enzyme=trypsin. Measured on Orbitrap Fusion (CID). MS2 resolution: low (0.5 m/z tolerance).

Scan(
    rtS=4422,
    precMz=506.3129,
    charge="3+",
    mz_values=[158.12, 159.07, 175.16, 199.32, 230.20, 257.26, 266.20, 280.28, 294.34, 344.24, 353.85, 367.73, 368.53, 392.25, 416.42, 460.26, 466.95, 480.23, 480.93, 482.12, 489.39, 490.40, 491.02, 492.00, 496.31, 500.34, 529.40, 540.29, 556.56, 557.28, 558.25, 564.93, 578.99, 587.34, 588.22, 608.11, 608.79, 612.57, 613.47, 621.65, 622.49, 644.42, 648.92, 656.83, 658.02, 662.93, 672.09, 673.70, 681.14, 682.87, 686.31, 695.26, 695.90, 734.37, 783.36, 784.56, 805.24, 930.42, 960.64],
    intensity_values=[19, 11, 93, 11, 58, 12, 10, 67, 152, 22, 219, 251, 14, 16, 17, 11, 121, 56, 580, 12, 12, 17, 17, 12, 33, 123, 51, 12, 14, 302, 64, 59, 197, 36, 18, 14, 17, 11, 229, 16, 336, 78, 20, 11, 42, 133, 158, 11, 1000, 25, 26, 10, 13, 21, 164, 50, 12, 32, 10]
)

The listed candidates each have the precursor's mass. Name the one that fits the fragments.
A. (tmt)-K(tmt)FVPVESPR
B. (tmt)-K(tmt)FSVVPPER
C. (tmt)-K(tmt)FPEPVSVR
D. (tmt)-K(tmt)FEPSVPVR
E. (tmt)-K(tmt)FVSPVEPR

C. Number of matched b and y ions: 9 for A, 10 for B, 19 for C, 13 for D and 10 for E.

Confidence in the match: 0.99
Peaks accounted for: y(1) = 175.16, b(1)^2 = 294.34, b(2)^2 = 367.73, b(4)^2 = 480.93, precursor-H2O^3 = 500.34, b(5)^2 = 529.40, y(5) = 557.28, y(5) 13C = 558.25, b(6)^2 = 578.99, b(1) = 587.34, b(1) 13C = 588.22, b(7)-H2O^2 = 613.47, b(7)^2 = 622.49, b(8)-H2O^2 = 662.93, b(8)^2 = 672.09, y(6) = 686.31, b(2) = 734.37, y(7) = 783.36, y(7) 13C = 784.56, y(8) = 930.42